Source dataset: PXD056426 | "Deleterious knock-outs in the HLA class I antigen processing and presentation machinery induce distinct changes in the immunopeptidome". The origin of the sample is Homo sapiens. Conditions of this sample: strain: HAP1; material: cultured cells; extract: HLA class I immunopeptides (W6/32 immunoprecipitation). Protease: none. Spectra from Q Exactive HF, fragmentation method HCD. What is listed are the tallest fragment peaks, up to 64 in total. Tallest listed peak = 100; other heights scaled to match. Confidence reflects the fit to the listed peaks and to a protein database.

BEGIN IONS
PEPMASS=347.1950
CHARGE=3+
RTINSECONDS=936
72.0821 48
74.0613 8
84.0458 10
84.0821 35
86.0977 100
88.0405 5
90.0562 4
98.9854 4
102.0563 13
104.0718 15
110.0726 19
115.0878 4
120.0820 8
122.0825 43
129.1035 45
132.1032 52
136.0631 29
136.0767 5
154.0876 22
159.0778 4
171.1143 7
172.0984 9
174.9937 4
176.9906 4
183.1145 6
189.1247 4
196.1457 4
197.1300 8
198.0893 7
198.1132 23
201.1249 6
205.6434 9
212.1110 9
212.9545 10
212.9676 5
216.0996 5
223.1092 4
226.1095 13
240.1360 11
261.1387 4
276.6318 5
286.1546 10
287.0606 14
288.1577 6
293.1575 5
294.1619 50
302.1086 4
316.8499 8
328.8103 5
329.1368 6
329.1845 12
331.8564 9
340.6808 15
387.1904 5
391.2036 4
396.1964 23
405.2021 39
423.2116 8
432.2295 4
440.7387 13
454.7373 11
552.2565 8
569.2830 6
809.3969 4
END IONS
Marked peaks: immonium V (72.0821); immonium E-H2O (84.0458); immonium K-NH3 (84.0821); immonium L/I (86.0977); immonium E (102.0563); immonium H (110.0726); y1+ (132.1032); b3++ (212.1110); b4++ (276.6318); b2+ (286.1546); b5++ (340.6808); int EKE (387.1904); b6-H2O++ (396.1964); b6++ (405.2021); b3+ (423.2116); b7++ (454.7373); b4+ (552.2565); b6+ (809.3969)
Possible sequences:
1. REHEKEVL (very likely)
Molecular formula: C44H74N14O15 | Theoretical neutral mass: 1038.5458 Da | Error: +16.7 ppm | Protein match: Stathmin (STMN1, P16949) | Taxon: Homo sapiens | Measured neutral mass: 1038.563 Da | Residues whose order the peaks leave open: R1-E2